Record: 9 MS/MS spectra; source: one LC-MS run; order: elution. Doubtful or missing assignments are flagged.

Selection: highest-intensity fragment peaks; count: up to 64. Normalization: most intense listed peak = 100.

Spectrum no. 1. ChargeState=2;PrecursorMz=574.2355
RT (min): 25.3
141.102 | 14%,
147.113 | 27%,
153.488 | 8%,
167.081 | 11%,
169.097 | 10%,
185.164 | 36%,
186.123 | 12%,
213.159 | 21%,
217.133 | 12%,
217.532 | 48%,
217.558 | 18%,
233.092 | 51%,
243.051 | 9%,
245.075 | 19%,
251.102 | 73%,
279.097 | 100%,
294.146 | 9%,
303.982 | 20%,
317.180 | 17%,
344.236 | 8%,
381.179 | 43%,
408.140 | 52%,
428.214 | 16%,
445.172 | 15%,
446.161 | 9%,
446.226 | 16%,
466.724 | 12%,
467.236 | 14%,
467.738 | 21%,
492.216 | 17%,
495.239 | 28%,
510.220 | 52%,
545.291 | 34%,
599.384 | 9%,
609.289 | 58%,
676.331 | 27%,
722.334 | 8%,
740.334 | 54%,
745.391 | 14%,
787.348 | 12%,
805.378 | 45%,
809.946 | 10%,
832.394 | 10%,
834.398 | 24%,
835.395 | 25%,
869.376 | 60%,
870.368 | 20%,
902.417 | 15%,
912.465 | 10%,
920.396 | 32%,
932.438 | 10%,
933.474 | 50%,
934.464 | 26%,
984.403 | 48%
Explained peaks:
mz,ion
147.113,y1 +K
294.146,y2 +M(ox)
381.179,y3 +S
510.220,y4 +E
609.289,y5 +V
740.334,y6 +M
869.376,y7 +E
984.403,y8 +D
279.097,b2 +YD
408.140,b3 +E
317.180,y3-CH4SO
446.226,y4-CH4SO
492.216,y4-H2O
545.291,y5-CH4SO
676.331,y6-CH4SO
805.378,y7-CH4SO
920.396,y8-CH4SO
251.102,a2
245.075,int. DE
Best candidate: YDEMVESM(ox)K 0.99
Modifications: oxidation on M8
Monoisotopic mass: 1146.4573 Da

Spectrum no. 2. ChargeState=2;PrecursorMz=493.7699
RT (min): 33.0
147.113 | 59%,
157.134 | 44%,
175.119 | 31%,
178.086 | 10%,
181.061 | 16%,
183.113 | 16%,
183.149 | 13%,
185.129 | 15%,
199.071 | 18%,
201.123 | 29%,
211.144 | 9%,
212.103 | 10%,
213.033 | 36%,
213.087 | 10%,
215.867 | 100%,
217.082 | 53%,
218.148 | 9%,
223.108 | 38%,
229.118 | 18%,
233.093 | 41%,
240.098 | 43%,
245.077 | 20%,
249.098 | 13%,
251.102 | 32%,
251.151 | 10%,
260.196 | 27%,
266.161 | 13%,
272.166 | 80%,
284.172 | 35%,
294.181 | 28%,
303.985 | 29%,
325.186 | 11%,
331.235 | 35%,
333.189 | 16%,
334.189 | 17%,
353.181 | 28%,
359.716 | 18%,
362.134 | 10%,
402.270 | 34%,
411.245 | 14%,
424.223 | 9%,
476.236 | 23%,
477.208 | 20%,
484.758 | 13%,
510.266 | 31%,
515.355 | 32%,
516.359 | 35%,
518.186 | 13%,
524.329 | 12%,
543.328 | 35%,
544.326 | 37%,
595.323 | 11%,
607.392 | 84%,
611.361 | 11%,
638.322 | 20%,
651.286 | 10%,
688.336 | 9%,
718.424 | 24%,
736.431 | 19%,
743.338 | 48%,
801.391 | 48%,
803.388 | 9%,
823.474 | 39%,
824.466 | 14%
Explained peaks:
mz,ion
147.113,y1 +K
284.172,y2 +H
607.392,y5 +PLL
736.431,y6 +E
823.474,y7 +S
251.102,b2 +YS
266.161,y2-H2O
718.424,y6-H2O
359.716,y6-H2O^2
233.093,b2-H2O
362.134,b3-H2O
223.108,a2
484.758,prec-H2O^2
Best candidate: YSEPLLHK 0.99
Modifications: none
Monoisotopic mass: 985.5233 Da

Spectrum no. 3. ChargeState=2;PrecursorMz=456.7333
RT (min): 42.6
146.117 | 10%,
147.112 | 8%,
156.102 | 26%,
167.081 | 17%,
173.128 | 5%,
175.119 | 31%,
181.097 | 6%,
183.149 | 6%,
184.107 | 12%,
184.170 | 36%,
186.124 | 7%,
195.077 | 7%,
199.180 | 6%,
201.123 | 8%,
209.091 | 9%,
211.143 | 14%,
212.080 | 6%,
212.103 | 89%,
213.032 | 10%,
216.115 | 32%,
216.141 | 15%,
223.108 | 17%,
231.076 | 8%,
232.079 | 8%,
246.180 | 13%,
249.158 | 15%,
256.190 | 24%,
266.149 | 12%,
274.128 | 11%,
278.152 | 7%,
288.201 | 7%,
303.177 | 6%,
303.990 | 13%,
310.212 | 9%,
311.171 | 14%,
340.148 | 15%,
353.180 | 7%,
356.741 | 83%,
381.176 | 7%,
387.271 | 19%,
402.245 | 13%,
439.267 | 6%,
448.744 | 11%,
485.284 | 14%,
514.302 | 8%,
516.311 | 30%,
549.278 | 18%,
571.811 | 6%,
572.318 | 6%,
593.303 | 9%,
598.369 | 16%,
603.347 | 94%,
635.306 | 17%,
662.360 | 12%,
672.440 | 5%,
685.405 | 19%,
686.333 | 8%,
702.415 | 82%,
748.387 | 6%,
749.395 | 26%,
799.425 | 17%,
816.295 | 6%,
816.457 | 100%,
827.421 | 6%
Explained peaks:
mz,ion
175.119,y1 +R
402.245,y3 +IN
549.278,y4 +M(ox)
662.360,y5 +L
749.395,y6 +S
485.284,y4-CH4SO
598.369,y5-CH4SO
223.108,a2
Best candidate: YSLM(ox)INR 0.45; or YSLM(ox)LNR 0.45

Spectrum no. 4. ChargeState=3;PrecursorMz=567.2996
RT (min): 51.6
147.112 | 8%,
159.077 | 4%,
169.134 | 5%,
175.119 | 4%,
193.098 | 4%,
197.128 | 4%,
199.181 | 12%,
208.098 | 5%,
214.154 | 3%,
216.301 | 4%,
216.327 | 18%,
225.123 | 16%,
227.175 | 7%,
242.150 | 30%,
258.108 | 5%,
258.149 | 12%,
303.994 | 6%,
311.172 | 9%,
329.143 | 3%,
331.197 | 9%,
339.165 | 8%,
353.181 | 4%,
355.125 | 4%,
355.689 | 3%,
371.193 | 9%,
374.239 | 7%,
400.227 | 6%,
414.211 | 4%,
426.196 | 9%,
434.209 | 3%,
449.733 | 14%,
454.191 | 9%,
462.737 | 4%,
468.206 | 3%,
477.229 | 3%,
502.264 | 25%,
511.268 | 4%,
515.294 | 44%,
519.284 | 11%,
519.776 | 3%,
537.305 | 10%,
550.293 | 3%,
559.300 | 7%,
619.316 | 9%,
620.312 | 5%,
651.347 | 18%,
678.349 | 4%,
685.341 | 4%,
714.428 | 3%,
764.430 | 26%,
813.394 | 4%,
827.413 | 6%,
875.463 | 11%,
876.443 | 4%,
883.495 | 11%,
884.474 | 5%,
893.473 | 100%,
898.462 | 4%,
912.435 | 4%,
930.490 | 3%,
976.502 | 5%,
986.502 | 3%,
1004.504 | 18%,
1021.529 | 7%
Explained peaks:
mz,ion
175.119,y1 +R
515.294,y5
258.149,y5^2
227.175,b2 +LI
685.341,b6
813.394,b7 +Q
400.227,y4-H2O
199.181,a2
Best candidate: LIEEEAQASTIPVGSR 0.90
Modifications: none
Monoisotopic mass: 1698.8788 Da
Looks chimeric with: LQELNYNLK (2+, m/z 567.81): y1 147.112, b2 242.150, b3 371.193, y3 374.239, y4 537.305, y5 651.347, y6 764.430, y7 893.473, y8 1021.529

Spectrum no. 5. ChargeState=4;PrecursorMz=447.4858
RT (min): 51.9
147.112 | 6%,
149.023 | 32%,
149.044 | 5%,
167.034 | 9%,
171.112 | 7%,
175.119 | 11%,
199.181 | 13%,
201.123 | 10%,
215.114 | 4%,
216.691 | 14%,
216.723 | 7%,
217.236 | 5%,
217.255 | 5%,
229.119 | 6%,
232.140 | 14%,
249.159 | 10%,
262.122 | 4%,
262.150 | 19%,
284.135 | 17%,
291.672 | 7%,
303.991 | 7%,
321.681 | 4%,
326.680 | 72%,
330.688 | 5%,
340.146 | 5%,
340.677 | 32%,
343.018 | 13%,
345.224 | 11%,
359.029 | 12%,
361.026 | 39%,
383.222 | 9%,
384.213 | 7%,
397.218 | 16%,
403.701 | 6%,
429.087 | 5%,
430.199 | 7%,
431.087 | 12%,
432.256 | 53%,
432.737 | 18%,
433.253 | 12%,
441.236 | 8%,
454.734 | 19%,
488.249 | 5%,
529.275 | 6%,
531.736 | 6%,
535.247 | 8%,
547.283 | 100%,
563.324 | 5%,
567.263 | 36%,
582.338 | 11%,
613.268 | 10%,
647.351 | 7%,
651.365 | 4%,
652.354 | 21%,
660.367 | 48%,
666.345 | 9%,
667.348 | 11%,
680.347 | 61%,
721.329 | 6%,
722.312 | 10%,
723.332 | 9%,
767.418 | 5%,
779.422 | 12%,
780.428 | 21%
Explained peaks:
mz,ion
175.119,y1 +R
767.418,y7
384.213,y7^2
432.737,y8^2 +P
647.351,b6
488.249,y9-H2O^2
Best candidate: IHPVEAFEPGAEHVVR 0.90
Modifications: none
Monoisotopic mass: 1785.9162 Da

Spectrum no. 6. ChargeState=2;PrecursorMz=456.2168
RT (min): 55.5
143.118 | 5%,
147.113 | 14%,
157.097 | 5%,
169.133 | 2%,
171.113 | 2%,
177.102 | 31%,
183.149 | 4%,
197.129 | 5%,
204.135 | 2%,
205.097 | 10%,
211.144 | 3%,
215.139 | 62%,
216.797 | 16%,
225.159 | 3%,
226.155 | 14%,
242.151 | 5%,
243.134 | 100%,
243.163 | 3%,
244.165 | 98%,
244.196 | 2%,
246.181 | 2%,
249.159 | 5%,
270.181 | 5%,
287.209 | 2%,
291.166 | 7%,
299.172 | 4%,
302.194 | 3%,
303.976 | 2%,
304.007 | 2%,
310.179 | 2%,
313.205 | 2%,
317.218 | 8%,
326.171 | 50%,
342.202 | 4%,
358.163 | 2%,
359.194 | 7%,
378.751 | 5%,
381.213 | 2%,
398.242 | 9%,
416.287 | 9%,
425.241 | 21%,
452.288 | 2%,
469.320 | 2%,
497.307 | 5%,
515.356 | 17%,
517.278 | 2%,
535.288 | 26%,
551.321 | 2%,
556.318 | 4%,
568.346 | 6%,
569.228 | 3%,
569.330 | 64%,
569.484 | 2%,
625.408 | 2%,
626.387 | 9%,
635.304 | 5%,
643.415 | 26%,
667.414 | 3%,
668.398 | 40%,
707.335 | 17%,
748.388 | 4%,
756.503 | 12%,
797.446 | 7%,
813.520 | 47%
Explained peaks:
mz,ion
147.113,y1 +K
204.135,y2 +G
291.166,y3 +S
535.288,y5 +PF
707.335,y7 +GD
205.097,b2 +GF
517.278,y5-H2O
177.102,a2
Best candidate: GFGDPFSGK 0.90
Modifications: none
Monoisotopic mass: 910.4185 Da
Looks chimeric with: VGLQVVAVK (2+, m/z 456.80): b2 157.097, y2 246.181, b3 270.181, y3 317.218, b4 398.242, y4 416.287, b5 497.307, y5 515.356, y6 643.415, b7 667.414, y8 813.520

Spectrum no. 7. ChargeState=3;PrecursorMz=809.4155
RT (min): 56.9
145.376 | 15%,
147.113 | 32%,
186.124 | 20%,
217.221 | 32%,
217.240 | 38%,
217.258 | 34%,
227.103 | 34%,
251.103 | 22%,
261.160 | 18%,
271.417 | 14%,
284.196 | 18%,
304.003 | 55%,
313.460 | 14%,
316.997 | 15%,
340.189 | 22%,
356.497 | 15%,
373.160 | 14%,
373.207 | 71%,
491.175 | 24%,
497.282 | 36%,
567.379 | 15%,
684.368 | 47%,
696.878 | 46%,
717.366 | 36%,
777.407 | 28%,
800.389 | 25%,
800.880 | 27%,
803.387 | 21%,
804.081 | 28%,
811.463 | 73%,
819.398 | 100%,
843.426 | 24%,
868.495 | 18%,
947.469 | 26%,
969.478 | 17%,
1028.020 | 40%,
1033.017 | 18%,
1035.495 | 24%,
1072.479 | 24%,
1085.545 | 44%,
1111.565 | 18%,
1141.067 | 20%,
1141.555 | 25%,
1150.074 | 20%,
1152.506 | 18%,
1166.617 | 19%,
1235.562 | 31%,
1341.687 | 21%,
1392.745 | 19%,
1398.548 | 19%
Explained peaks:
mz,ion
147.113,y1 +K
373.207,y3 +PE
811.463,y7
1341.687,y12
1028.020,y19^2
843.426,b8
1085.545,b10 +EL
1141.067,y21-NH3^2
969.478,b18-NH3^2
340.189,int. PLE
Best candidate: KQDAGETIELTEDGKPLEVPEK 0.90
Modifications: none
Monoisotopic mass: 2425.2224 Da

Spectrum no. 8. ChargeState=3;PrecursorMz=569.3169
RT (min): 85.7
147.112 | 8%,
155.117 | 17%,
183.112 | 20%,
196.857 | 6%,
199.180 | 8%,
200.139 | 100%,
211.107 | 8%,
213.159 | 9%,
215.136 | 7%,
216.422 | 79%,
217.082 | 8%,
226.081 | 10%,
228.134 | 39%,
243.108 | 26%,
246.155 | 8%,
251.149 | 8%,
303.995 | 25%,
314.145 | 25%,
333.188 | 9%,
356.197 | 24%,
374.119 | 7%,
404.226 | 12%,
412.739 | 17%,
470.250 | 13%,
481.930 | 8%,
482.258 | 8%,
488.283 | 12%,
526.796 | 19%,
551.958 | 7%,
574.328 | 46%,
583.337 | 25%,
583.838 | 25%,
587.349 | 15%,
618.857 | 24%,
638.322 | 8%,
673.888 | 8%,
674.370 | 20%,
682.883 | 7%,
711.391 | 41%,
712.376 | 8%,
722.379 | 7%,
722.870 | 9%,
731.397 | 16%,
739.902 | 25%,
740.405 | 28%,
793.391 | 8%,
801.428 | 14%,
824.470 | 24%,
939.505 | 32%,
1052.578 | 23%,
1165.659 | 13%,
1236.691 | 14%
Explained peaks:
mz,ion
246.155,y2 +AR
333.188,y3 +S
404.226,y4 +A
574.328,y6 +GL
711.391,y7 +H
356.197,y7^2
824.470,y8 +L
412.739,y8^2
939.505,y9 +D
470.250,y9^2
1052.578,y10 +L
526.796,y10^2
1165.659,y11 +L
583.337,y11^2
1236.691,y12 +A
618.857,y12^2
682.883,y13^2 +Q
739.902,y14^2 +N
228.134,b2 +NL
673.888,y13-H2O^2
674.370,y13-NH3^2
731.397,y14-NH3^2
211.107,b2-NH3
722.379,b14-NH3^2
200.139,a2
243.108,int. NQ
251.149,int. LH
314.145,int. NQA
583.838,y11^2 M+1
740.405,y14^2 M+1
Best candidate: NLNQALLDLHGLASAR 0.99
Modifications: none
Monoisotopic mass: 1704.9271 Da

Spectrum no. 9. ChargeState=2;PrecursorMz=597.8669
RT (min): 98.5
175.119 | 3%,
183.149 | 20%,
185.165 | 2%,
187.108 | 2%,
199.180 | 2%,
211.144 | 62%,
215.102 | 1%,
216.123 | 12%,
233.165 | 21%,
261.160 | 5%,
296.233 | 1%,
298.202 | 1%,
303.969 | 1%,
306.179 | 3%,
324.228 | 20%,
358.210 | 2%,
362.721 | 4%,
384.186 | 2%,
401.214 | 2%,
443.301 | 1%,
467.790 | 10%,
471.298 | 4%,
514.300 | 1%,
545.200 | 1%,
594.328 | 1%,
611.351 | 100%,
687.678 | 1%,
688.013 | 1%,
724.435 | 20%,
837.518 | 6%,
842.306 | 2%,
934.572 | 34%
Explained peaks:
mz,ion
175.119,y1 +R
401.214,y3 +PE
514.300,y4 +L
611.351,y5 +P
306.179,y5^2
724.435,y6 +I
362.721,y6^2
837.518,y7 +L
934.572,y8 +P
467.790,y8^2
261.160,b2 +FI
358.210,b3 +P
471.298,b4 +L
384.186,y3-NH3
594.328,y5-NH3
233.165,a2
443.301,a4
183.149,int. IP-CO
211.144,int. IP
324.228,int. IPL
Best candidate: FIPLIPLPER 0.99
Modifications: none
Monoisotopic mass: 1193.7172 Da

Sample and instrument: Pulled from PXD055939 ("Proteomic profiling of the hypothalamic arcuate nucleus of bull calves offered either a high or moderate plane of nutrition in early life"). The sample analysed here came from Bos taurus. Tissue homogenised with beads, protein extracted and digested with the PreOmics iST kit; peptides in 3% acetonitrile/0.1% formic acid analysed by label-free nanoLC-MS/MS on an M-Class UPLC coupled to a Q Exactive HF-X; MaxQuant/Andromeda search. Digested with trypsin. For these spectra the fragmentation method was HCD.